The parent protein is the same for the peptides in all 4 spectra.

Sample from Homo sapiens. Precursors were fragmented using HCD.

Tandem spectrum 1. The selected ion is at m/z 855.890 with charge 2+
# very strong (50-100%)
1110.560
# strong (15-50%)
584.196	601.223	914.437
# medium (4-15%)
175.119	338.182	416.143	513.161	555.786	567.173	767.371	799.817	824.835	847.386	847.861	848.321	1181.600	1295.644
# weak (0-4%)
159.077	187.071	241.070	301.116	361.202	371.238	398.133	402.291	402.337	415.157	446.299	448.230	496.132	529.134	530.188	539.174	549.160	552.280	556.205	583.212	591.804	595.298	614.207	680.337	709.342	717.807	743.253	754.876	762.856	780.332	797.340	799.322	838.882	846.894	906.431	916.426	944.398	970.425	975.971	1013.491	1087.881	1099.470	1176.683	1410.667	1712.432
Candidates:
  DANDNAPVFSQDVYR, 99%
Fragment ions:
159.08  a2
175.12  y1
187.07  b2
301.12  b3
338.18  y2
398.13  b4-H2O
415.16  int. ANDN
416.14  b4
513.16  b5-NH3
530.19  b5
552.28  y4
555.79  y9 2+
583.21  b6-H2O
584.20  b6-NH3
601.22  b6
680.34  y5
762.86  y13 2+
767.37  y6
797.34  b8
846.89  prec-H2O 2+
847.39  prec-NH3 2+
914.44  y7
1110.56  y9
1181.60  y10
1295.64  y11
1410.67  y12

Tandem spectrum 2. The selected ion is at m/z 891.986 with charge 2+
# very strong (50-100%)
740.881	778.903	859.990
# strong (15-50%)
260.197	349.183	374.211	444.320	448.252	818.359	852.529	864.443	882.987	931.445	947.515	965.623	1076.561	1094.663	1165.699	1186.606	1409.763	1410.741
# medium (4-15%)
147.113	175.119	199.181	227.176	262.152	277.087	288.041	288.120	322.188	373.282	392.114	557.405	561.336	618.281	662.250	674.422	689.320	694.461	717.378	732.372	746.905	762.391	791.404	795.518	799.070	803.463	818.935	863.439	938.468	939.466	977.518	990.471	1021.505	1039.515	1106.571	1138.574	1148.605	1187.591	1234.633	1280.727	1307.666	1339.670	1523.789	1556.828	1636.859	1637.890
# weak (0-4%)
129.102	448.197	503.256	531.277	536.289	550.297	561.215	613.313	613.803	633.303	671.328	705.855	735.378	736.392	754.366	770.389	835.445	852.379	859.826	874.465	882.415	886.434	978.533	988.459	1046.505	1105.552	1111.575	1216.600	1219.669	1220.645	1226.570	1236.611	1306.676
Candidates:
  LIM(ox)EDAELGTHIALLK, 99%
Fragment ions:
129.10  y1-H2O
147.11  y1
199.18  a2
227.18  b2
260.20  y2
277.09  int. M(ox)E
322.19  int. HIA
373.28  y3
374.21  b3
392.11  int. M(ox)ED
444.32  y4
503.26  b4
557.41  y5
618.28  b5
689.32  b6
694.46  y6
705.86  b13 2+
746.91  y14-CH4SO 2+
754.37  b7-CH4SO
762.39  b14 2+
770.39  y14-NH3 2+
778.90  y14 2+
795.52  y7
818.36  b7
818.94  b15 2+
835.45  y15 2+
852.53  y8
859.99  prec-CH4SO 2+
882.99  prec-H2O 2+
931.45  b8
965.62  y9
988.46  b9
1094.66  y10
1165.70  y11
1226.57  b11
1280.73  y12
1339.67  b12
1409.76  y13
1523.79  b14
1636.86  b15

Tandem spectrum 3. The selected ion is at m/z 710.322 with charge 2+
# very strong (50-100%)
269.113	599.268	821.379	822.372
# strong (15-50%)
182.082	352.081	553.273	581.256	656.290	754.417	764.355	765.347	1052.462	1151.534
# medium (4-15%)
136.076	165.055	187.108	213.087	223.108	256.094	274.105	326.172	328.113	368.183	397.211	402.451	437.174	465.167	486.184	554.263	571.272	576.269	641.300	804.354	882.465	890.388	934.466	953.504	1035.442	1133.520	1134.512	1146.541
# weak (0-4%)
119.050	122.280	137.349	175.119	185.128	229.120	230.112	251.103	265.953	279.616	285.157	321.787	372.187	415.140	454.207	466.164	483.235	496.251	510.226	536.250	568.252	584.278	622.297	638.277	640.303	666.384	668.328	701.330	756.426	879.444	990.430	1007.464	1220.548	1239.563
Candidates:
  ASDPDLGPNGQVSY, 99%
Fragment ions:
136.08  Y immonium
182.08  y1
187.11  int. VS
213.09  int. DP
229.12  int. DL
251.10  y2-H2O
256.09  b3-H2O
269.11  y2
274.11  b3
285.16  int. GQV
326.17  int. PDL
328.11  int. DPD
368.18  y3
372.19  int. GQVS
486.18  b5
496.25  int. PNGQV
571.27  a6
581.26  b6-H2O
599.27  b6
638.28  b7-H2O
656.29  b7
764.36  y7
804.35  y8-NH3
821.38  y8
934.47  y9
1035.44  b11-NH3
1052.46  b11
1133.52  b12-H2O
1134.51  b12-NH3
1146.54  y11
1151.53  b12
1220.55  b13-H2O

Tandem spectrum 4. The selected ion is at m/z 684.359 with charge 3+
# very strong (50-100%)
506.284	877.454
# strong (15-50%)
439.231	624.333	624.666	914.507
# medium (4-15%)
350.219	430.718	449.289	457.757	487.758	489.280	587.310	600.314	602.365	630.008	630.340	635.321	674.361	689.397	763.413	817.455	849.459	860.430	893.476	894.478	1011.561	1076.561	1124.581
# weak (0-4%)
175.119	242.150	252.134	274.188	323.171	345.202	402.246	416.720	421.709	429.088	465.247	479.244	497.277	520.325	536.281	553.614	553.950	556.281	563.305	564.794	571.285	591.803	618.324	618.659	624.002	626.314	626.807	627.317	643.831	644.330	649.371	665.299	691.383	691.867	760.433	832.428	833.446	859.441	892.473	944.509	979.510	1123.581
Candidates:
  YIVHVAENNPPGASISQVR, 99%
Fragment ions:
175.12  y1
252.13  int. PPG
274.19  y2
323.17  int. PPGA
345.20  y6 2+
350.22  int. IVH
402.25  y3
449.29  int. IVHV
457.76  y9 2+
489.28  y4
497.28  y10-H2O 2+
506.28  y10 2+
563.31  y11 2+
602.37  y5
630.01  y18 3+
630.34  y18 3+ M+1
689.40  y6
760.43  y7
817.46  y8
914.51  y9
944.51  y18 2+
1011.56  y10

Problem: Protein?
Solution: Protocadherin gamma-B4 (PCDHGB4, Q9UN71).

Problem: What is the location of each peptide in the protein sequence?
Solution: DANDNAPVFSQDVYR (234-248), LIMEDAELGTHIALLK (353-368), YIVHVAENNPPGASISQVR (455-473), ASDPDLGPNGQVSY (474-487).

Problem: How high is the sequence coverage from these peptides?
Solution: 64 of 923 residues covered (7%).